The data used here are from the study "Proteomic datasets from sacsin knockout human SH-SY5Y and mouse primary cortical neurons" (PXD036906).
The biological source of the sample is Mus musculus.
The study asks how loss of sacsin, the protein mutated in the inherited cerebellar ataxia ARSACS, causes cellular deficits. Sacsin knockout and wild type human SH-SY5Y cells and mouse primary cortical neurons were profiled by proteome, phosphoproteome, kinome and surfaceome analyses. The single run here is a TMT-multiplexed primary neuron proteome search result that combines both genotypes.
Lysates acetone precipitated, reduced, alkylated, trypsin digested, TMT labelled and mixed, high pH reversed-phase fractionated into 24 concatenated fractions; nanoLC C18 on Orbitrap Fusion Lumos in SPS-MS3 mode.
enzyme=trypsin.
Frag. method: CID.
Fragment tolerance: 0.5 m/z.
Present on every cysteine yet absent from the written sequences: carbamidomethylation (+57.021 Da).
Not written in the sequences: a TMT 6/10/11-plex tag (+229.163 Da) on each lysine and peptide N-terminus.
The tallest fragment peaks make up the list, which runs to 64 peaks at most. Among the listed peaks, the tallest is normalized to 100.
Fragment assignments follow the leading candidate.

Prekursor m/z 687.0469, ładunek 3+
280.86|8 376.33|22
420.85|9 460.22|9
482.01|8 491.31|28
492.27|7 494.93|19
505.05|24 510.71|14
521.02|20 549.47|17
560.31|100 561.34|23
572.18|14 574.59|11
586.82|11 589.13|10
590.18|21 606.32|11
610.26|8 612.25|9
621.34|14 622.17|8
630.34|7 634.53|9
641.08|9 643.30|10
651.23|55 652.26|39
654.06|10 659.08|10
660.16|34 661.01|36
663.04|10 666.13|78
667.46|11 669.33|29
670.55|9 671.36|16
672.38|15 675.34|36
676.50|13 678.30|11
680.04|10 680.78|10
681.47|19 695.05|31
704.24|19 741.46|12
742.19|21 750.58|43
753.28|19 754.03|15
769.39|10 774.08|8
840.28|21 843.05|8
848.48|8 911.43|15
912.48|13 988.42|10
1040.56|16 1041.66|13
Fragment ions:
y3 2+	280.86
y1	376.33
b8 2+	521.02
b9 2+	549.47
y3	560.31
y3 iso1	561.34
b10 2+	606.32
y9 2+	610.26
y4-NH3	671.36
b12-H2O 2+ or a5	741.46
b12 2+	750.58
b5	769.39
y5	848.48
b7	911.43
b8	1040.56
b8 iso1	1041.66
ID: AIILEAAEGNCQPSK - high, 99%
PTMs: only the fixed ones | Calculated mass: 2058.1185 Da | Precursor mass error: +0.2 ppm | Share of listed intensity explained: 29% | Cleavages seen: 8 of 14 | Species: Mus musculus | Precursor neutral mass: 2058.119 Da | Stretches of unproven order: A1-E5, C11-Q12, P13-S14